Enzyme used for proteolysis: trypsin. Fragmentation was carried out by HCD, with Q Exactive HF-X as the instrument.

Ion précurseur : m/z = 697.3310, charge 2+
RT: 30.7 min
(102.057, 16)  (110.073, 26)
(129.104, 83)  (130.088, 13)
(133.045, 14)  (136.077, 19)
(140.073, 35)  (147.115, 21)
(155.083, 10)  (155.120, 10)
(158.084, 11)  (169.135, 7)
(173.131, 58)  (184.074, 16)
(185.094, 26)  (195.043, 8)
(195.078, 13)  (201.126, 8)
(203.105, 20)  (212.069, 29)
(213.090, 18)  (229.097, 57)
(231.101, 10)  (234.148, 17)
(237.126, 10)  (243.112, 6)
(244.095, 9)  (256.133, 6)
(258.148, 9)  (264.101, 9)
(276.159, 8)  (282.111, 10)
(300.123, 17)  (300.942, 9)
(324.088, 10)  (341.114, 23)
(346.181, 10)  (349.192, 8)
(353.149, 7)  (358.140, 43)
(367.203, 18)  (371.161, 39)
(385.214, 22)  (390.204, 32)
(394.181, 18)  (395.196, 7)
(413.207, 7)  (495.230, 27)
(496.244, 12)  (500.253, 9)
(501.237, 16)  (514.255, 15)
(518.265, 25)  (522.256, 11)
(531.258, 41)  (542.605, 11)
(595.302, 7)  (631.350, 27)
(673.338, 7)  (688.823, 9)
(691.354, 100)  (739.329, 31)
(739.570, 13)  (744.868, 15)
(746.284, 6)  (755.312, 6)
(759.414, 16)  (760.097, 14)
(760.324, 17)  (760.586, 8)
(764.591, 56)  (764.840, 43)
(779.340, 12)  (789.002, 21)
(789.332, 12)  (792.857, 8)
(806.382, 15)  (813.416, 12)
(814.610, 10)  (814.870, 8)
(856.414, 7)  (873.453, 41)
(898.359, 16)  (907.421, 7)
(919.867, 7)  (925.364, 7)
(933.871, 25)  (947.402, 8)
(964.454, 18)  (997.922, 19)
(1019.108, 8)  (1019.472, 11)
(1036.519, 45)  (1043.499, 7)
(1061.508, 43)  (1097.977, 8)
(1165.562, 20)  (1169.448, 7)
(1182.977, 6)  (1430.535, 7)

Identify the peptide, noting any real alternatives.
NNEYNQLQNEK
Assignment confidence: 0.99

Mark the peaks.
[(102.06, "imm E"), (129.10, "y1-H2O"), (130.09, "y1-NH3"), (136.08, "imm Y"), (147.12, "y1"), (212.07, "b2-NH3"), (229.10, "b2"), (258.15, "y2-H2O"), (276.16, "y2"), (341.11, "b3-NH3"), (358.14, "b3"), (390.20, "y3"), (500.25, "y4-H2O"), (501.24, "y4-NH3"), (518.27, "y4"), (631.35, "y5"), (688.82, "p-NH3 2+"), (746.28, "b6-NH3"), (759.41, "y6"), (873.45, "y7"), (1036.52, "y8"), (1165.56, "y9")]

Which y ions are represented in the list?
y1, y2, y3, y4, y5, y6, y7, y8 and y9.